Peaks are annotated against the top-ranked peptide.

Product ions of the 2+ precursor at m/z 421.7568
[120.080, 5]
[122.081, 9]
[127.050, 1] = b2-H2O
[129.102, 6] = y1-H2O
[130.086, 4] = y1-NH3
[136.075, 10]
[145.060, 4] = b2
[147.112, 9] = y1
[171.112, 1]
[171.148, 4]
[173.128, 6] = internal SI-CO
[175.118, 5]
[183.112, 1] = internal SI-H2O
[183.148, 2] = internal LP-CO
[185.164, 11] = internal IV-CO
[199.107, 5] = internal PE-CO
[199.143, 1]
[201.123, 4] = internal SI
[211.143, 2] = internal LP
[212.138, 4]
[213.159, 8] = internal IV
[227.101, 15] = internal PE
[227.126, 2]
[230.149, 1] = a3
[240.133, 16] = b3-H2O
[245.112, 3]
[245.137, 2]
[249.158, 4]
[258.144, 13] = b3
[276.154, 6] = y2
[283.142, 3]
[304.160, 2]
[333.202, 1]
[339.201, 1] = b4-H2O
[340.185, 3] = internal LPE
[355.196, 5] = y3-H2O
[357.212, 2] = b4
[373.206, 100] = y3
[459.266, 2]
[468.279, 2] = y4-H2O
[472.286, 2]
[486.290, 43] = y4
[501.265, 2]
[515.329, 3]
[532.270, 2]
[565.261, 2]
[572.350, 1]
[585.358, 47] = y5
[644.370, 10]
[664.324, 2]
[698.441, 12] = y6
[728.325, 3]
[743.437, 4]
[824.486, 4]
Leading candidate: GSIVLPEK
Probability correct: 0.90
PTMs: none; Monoisotopic mass: 841.4909 Da; Precursor error: +9.6 ppm; Matched intensity: 78%; Bonds covered: 6 of 7; Order not shown by the fragments: G1-S2

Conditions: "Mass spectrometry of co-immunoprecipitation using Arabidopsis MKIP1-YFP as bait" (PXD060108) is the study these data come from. The sample was taken from Arabidopsis thaliana. Co-immunoprecipitation with anti-YFP beads coupled to shotgun proteomics was used to identify proteins bound to the plastid protein MKIP1 in Arabidopsis lines expressing MKIP1-YFP, with untransformed wild-type (Col-0) plants as controls. Three independent experiments with multiple replicate plants were analysed separately. Digest: trypsin. Acquired on Q Exactive. Note that fragments of known charge are reported as if singly charged.